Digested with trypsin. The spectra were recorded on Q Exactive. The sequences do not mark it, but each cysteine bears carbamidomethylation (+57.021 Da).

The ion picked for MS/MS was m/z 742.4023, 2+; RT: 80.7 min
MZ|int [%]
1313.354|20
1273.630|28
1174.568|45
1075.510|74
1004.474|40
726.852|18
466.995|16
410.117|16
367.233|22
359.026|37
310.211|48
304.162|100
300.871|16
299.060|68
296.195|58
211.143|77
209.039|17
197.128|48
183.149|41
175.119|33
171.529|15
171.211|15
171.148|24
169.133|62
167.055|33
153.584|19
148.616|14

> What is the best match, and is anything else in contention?
LPVVATLEELDER (confidence 0.99)

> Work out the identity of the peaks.
169.133 int PV-CO; 175.119 y1; 183.149 a2; 197.128 int PV; 211.143 b2; 296.195 int PVV; 304.162 y2; 310.211 b3; 367.233 int PVVA; 1004.474 y8; 1075.510 y9; 1174.568 y10